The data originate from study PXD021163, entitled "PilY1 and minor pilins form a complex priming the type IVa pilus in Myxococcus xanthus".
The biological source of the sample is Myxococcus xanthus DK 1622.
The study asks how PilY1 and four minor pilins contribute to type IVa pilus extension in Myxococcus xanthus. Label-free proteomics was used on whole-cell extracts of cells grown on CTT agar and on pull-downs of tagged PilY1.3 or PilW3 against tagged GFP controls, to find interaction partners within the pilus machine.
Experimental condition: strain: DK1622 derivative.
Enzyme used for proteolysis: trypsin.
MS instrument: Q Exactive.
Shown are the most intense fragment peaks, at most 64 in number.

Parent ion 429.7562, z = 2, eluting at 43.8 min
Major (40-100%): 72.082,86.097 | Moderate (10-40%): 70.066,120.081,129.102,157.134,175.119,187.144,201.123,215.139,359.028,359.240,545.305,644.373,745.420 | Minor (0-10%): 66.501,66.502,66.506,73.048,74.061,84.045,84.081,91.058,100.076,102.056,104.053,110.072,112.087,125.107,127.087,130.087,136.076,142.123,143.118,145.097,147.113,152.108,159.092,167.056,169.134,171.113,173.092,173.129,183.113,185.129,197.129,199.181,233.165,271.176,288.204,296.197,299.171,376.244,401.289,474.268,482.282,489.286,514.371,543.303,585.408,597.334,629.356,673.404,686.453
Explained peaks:
| m/z | ion |
|---|---|
| 72.082 | immonium V |
| 74.061 | immonium T |
| 86.097 | immonium L/I |
| 112.087 | immonium R-NH3 |
| 143.118 | int. VA-CO |
| 157.134 | int. AL-CO |
| 171.113 | int. VA |
| 173.129 | int. TV-CO |
| 175.119 | y1 |
| 183.113 | int. TV-H2O |
| 185.129 | int. AL |
| 187.144 | a2 |
| 197.129 | b2-H2O |
| 201.123 | int. TV |
| 215.139 | b2 |
| 271.176 | y2-NH3 |
| 288.204 | y2 |
| 296.197 | b3-H2O |
| 359.240 | y3 |
| 474.268 | y4 |
| 545.305 | y5 |
| 644.373 | y6 |
| 745.420 | y7 |
Peptide: LTVADALR 99%
PTMs: none
Chemical formula: C37H67N11O12
Calculated monoisotopic mass: 857.4971 Da
Explained intensity: 63%
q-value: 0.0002
Source protein: GDP-4-dehydro-6-deoxy-D-mannose reductase (rmd, Q1D1J5)
Organism: Myxococcus xanthus
Neutral mass: 857.498 Da